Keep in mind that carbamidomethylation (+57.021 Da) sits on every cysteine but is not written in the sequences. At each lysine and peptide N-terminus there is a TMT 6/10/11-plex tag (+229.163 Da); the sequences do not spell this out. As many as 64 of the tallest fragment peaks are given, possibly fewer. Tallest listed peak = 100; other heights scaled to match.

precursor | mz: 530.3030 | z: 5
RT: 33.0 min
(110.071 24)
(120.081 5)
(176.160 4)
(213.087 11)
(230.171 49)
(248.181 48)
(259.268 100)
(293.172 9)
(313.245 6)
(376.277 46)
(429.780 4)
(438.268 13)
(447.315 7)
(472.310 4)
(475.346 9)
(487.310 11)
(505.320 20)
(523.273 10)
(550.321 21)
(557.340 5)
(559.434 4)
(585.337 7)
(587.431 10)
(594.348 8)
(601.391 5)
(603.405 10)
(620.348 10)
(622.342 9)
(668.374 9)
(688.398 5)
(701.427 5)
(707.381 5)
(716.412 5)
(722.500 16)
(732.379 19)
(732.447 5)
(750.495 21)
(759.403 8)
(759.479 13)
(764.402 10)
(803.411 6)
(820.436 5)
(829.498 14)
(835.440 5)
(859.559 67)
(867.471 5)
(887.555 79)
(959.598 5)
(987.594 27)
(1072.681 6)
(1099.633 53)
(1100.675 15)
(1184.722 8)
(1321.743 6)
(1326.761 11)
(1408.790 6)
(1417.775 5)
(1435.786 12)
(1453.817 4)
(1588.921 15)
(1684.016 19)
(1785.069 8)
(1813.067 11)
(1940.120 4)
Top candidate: KYHPDINKEAGSDEK
Confidence in the match: 99%
Runners-up: none found
Intensity explained: 55%
Cleavages seen: 13 of 14
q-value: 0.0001
Protein match: Chaperone protein DnaJ (dnaJ, P17631)
Neutral mass: 2646.479 Da
Residues whose order the peaks leave open: P4-D5
Fragment assignments: 110.071 immonium H | 213.087 internal PD | 230.171 intact tag | 376.277 y1 | 472.310 internal NK | 487.310 y2-H2O | 505.320 y2 | 550.321 b5^2 | 559.434 a1 | 587.431 b1 | 620.348 y3 | 707.381 y4 | 722.500 a2 | 750.495 b2 | 764.402 y5 | 835.440 y6 | 859.559 a3 | 887.555 b3 | 1099.633 b5 | 1321.743 y8 | 1326.761 b7 | 1417.775 y9-H2O | 1435.786 y9 | 1684.016 b8 | 1785.069 a9 | 1813.067 b9

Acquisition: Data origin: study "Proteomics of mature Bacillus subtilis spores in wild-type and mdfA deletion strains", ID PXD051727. The sample comes from Bacillus subtilis PY79. Recorded for this sample: strain: PY79; material: mature spores; extract: high pH reversed-phase peptide fraction; fraction: 4. Proteins were digested with trypsin. Instrument | Orbitrap Fusion.